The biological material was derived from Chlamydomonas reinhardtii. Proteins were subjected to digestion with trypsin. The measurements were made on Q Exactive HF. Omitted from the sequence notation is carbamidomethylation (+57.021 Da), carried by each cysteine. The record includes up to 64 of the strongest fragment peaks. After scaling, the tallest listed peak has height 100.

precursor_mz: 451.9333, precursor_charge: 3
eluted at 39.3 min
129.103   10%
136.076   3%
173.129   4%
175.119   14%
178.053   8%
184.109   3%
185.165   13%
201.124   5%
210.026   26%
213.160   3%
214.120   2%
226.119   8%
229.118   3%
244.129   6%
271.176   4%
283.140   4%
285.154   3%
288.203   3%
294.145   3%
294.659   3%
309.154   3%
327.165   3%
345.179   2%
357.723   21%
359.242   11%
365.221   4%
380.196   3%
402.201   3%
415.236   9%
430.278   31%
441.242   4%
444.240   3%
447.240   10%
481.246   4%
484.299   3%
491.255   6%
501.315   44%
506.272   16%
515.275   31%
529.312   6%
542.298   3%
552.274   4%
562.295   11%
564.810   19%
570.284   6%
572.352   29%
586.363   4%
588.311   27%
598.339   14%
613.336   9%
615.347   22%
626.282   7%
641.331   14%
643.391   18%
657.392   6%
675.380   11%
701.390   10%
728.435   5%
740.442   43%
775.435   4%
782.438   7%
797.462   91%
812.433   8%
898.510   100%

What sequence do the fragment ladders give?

Precursor: m/z 451.9333; charge: 3+; neutral mass: 1352.778 Da.

The y ladder begins at 19.018 (water plus a proton) and is read from the C-terminus:
y1 175.119: +156.101 = R
y2 288.203: +113.084 = L/I
y3 359.242: +71.039 = A
y4 430.278: +71.036 = A
y5 501.315: +71.037 = A
y6 572.352: +71.037 = A
y7 643.391: +71.039 = A
y8 740.442: +97.051 = P
y9 797.462: +57.020 = G
y10 898.510: +101.048 = T
MH+ minus the last y ion: 455.28 = a gap of unknown composition

The b ladder begins at 1.007 (a proton) and is read from the N-terminus:
b2 213.160: +212.153 = a gap that may be L/I + V (this step gives no order)
b 782.438: +569.278 = a gap of unknown composition

b 213.160 plus y 898.510 differs from the neutral mass plus two protons by 243.12 = a gap that may be D + K, or R + S (this step gives no order)

These singly charged ions give only part of the sequence: (212.153 Da)(243.12 Da)TGPAAAAALR. L stands for leucine or isoleucine, which have the same mass.

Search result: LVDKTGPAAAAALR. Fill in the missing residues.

212.153 Da is LV, whose residues add up to 212.152.
243.12 Da is DK, whose residues add up to 243.122.
The peptide's calculated mass is 1352.778 Da.

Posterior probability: 99%
Annotated peaks:
* 898.510 = y10+
* 797.462 = y9+
* 501.315 = y5+
* 740.442 = y8+
* 430.278 = y4+
* 572.352 = y6+
* 643.391 = y7+
* 175.119 = y1+
* 185.165 = a2+
* 359.242 = y3+
* 226.119 = internal GPA
* 782.438 = b8+
* 244.129 = internal DK
* 271.176 = y2-NH3+
* 441.242 = y10-NH3++
* 402.201 = internal DKTG
* 213.160 = b2+
* 327.165 = internal TGPA
* 288.203 = y2+
* 285.154 = internal AAAA
* 345.179 = internal DKT
* 214.120 = internal AAA